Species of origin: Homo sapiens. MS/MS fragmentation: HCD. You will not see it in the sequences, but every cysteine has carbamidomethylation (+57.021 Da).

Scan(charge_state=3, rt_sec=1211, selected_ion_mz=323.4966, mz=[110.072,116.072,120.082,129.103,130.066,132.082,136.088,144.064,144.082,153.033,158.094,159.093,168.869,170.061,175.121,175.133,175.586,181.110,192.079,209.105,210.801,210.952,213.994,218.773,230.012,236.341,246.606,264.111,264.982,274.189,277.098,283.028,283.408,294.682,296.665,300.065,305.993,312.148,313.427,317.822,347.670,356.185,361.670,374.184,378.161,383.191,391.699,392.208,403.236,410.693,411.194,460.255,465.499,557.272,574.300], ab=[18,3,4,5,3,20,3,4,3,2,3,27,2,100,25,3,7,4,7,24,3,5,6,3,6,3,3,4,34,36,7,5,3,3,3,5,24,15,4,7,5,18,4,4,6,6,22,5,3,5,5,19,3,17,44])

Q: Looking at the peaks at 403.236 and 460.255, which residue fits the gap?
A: With a residue mass of 57.021, glycine (G) matches the gap of 57.019.

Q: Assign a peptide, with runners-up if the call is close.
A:
1. WAHNGEVR - 0.99

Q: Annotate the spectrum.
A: 175.12 y1 | 274.19 y2 | 403.24 y3 | 460.26 y4 | 574.30 y5 | 356.19 y6++ | 391.70 y7++ | 158.09 y1-NH3 | 557.27 y5-NH3 | 347.67 y6-NH3++ | 383.19 y7-NH3++ | 246.61 b4-NH3++ | 317.82 precursor-NH3+++ | 181.11 int AH-CO | 209.11 int AH | 110.07 Imm-H | 159.09 Imm-W

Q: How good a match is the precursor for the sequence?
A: From the calculated m/z, 323.4947, an error of +5.7 ppm follows.

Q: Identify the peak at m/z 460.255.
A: The peak at m/z 460.255 is the ion y4, which here means the last 4 residues (GEVR), charge 1+.

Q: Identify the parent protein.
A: Protocadherin beta-15 (PCDHB15, Q9Y5E8), residues 618 to 625; it is shared, with other genes numbering 14.